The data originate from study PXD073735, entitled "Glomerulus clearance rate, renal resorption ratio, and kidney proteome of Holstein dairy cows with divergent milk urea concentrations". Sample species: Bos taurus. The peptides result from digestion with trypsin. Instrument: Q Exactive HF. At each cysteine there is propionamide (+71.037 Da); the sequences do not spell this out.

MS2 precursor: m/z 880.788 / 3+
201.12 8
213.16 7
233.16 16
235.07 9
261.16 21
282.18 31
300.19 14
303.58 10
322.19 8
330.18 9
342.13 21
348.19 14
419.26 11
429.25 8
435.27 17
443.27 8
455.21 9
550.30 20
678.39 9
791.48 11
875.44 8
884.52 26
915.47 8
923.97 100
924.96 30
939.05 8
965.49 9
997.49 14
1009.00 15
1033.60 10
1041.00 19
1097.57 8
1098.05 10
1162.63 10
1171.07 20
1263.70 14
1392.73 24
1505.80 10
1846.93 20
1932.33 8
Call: VSIFLSM[Oxidation]PDEIETEEIIKDIFR, 0.98
Modified residues: oxidation on M7; Chemical formula: C119H190N26O39S; Monoisotopic mass: 2639.3404 Da; Explained intensity: 78%; Bonds covered: 16 of 21; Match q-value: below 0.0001; Source protein: 5-formyltetrahydrofolate cyclo-ligase (MTHFS, Q1RMT3); Protein positions: 53-74; Order taken from the database: V1-I3, D9-E10, E15-I16, F21-R22
Assignments:
201.12 8 int. SI
213.16 7 ?
233.16 16 int. IF-CO
235.07 9 int. SM[Oxidation]
261.16 21 int. IF
282.18 31 b3-H2O
300.19 14 b3
303.58 10 ?
322.19 8 y2
330.18 9 ?
342.13 21 int. PDE
348.19 14 ?
419.26 11 ?
429.25 8 b4-H2O
435.27 17 y3
443.27 8 ?
455.21 9 int. PDEI
550.30 20 y4
678.39 9 y5
791.48 11 y6
875.44 8 y14²⁺
884.52 26 ?
915.47 8 y15-NH3²⁺
923.97 100 y15²⁺
924.96 30 ?
939.05 8 ?
965.49 9 y16-CH4SO²⁺
997.49 14 y16²⁺
1009.00 15 y17-CH4SO²⁺
1033.60 10 y8
1041.00 19 y17²⁺
1097.57 8 y18²⁺
1098.05 10 ?
1162.63 10 y9
1171.07 20 y19²⁺
1263.70 14 y10
1392.73 24 y11
1505.80 10 y12
1846.93 20 y15
1932.33 8 ?